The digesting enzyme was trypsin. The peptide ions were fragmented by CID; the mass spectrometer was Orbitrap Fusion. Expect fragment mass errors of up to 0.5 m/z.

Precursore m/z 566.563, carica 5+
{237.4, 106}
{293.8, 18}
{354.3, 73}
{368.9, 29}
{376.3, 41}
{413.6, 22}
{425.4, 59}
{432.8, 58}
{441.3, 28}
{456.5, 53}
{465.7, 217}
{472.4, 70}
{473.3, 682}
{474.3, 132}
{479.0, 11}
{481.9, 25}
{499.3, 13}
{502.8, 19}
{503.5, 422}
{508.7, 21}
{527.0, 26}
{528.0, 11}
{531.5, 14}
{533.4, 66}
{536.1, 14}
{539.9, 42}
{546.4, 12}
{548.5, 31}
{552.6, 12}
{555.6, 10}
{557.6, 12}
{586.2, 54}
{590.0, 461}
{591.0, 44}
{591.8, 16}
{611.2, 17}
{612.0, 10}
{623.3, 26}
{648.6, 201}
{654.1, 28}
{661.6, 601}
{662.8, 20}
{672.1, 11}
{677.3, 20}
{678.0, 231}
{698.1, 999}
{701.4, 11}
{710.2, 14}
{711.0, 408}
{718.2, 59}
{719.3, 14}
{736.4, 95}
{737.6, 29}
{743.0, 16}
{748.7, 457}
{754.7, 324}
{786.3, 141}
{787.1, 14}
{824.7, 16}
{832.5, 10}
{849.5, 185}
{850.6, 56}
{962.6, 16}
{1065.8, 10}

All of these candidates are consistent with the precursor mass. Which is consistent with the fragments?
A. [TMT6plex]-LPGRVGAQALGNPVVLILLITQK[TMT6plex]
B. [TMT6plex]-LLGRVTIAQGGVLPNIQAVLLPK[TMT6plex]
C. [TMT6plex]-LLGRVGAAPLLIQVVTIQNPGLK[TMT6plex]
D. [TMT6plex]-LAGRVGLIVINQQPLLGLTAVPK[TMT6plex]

Option B.

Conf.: firm
What each peak is:
y2(2+): 237.4
y1: 376.3
y2: 473.3
y2 iso1: 474.3
y3: 586.2
b11(2+): 648.6
y10(2+): 661.6
b12(2+): 698.1
y11(2+): 718.2
b13(2+): 754.7